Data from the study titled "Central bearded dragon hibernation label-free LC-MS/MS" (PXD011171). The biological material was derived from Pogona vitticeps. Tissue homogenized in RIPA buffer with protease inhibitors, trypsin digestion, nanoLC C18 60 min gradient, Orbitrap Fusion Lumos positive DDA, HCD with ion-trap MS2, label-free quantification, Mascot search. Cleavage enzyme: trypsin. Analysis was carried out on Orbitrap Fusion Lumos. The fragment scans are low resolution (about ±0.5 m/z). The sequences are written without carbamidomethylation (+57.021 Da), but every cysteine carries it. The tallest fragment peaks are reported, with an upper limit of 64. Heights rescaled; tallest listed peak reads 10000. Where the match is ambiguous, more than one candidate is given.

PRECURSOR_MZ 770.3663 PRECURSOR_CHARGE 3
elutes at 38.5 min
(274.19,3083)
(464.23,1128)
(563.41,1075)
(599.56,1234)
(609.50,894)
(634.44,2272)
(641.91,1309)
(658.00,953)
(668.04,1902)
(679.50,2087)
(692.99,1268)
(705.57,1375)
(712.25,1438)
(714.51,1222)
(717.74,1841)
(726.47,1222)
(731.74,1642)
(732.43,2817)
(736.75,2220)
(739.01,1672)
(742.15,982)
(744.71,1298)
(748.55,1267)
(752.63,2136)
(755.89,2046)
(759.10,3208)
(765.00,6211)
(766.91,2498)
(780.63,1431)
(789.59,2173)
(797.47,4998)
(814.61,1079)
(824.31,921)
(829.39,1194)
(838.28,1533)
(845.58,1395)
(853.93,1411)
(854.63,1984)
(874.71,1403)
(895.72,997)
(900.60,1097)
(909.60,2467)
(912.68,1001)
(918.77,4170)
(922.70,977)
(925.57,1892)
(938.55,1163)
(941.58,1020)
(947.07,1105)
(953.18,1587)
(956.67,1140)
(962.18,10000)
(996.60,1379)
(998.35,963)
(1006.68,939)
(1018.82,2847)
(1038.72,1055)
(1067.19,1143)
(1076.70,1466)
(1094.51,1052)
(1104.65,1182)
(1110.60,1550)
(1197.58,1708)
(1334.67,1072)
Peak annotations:
m/z 464.23: y4
m/z 563.41: y5 +V
m/z 634.44: y6 +A
m/z 797.47: y7 +Y
m/z 925.57: y8 +K
m/z 996.60: y9 +A
m/z 1110.60: y10 +N
m/z 1197.58: y11 +S
m/z 599.56: y11(2+)
m/z 1334.67: y12 +H
m/z 668.04: y12(2+)
m/z 789.59: y14(2+) +DK
m/z 853.93: y15(2+) +E
m/z 918.77: y16(2+) +E
m/z 962.18: y17(2+) +S
m/z 1018.82: y18(2+) +L
m/z 1104.65: y20(2+) +GD
m/z 274.19: b3 +TGD
m/z 692.99: b13(2+)
m/z 1094.51: b10-H2O
m/z 829.39: b8-H2O or b15-H2O(2+)
Suggested sequence: TGDLSEEDKHSNAKYAVSMAR
Conf.: almost certain
Formula: C95H153N29O36S | Error: +0.7 ppm | Intensity explained: 42% | Bond coverage: 15 of 20